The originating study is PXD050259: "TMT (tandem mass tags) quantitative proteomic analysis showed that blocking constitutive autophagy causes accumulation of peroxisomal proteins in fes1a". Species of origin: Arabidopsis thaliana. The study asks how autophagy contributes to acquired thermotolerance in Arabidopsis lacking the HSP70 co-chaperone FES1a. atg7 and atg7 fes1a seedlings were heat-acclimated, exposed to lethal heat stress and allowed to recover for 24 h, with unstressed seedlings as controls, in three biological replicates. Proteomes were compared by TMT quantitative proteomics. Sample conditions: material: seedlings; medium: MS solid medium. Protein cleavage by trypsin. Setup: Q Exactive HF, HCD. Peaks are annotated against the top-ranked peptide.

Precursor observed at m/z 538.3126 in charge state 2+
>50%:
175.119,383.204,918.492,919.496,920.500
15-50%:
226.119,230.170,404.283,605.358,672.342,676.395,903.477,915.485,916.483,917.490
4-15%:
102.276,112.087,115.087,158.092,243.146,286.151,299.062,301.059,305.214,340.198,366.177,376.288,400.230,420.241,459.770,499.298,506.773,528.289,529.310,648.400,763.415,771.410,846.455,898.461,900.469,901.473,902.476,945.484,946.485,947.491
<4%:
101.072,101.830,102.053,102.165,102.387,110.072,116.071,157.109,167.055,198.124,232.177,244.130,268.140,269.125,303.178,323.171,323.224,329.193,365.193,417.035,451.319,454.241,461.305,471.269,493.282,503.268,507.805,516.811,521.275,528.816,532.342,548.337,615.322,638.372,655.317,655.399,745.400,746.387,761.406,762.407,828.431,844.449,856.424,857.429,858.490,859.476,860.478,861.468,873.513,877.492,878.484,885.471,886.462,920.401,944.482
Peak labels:
m/z 175.119: y1 +R
m/z 303.178: y2 +Q
m/z 400.230: y3 +P
m/z 471.269: y4 +A
m/z 528.289: y5 +G
m/z 615.322: y6 +S
m/z 672.342: y7 +G
m/z 404.283: b1 +[TMTpro]-V
m/z 461.305: b2 +G
m/z 548.337: b3 +S
m/z 605.358: b4 +G
m/z 676.395: b5 +A
m/z 157.109: y1-H2O
m/z 158.092: y1-NH3
m/z 286.151: y2-NH3
m/z 383.204: y3-NH3
m/z 454.241: y4-NH3
m/z 655.317: y7-NH3
m/z 376.288: a1
m/z 648.400: a5
m/z 529.310: p-H2O++
m/z 226.119: GAP internal
m/z 101.072: Imm-Q
m/z 112.087: Imm-R-NH3
m/z 305.214: whole tag
Candidate: [TMTpro]-VGSGAPQR (very high, 99%)
Molecular formula: C39[13C]7H79N13[15N]2O14; Monoisotopic mass: 1074.6106 Da; Precursor error: +0.0 ppm; Matched intensity: 34%; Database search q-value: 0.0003; From protein: Protein transport protein Sec61 subunit beta (At2g45070, P38389); Location: 2-9; Order taken from the database: none